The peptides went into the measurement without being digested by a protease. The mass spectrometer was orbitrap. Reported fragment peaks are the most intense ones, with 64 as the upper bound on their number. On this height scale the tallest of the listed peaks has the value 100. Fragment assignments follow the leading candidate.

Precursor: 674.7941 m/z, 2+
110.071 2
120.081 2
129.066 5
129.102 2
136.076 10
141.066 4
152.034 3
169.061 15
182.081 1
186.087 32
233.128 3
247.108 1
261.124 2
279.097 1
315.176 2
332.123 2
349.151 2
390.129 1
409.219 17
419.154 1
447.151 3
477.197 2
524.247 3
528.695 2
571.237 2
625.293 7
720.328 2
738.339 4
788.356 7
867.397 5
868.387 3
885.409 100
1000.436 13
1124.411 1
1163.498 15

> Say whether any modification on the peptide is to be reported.
No, none to report.

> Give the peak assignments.
885.409 -> y7 | 186.087 -> b2 | 409.219 -> y3 | 1163.498 -> y9 | 169.061 -> b2-17 | 1000.436 -> y8 | 136.076 -> Imm-Y | 625.293 -> y5 | 788.356 -> y6 | 867.397 -> y7-18 | 447.151 -> b4-17 | 868.387 -> y7-17 | 524.247 -> y4 | 233.128 -> int PY-28 | 120.081 -> Imm-F | 349.151 -> b3 | 332.123 -> b3-17 | 477.197 -> int DPYT | 261.124 -> int PY | 720.328 -> int PYTDSR | 279.097 -> int YD

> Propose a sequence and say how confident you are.
GQYDPYTDSRF [0.99]

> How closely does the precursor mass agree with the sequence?
The expected m/z is 674.7938, making the error +0.4 ppm.

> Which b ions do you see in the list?
b2 and b3.

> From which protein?
Neuron navigator 2 (NAV2, Q8IVL1), residues 1597 to 1607.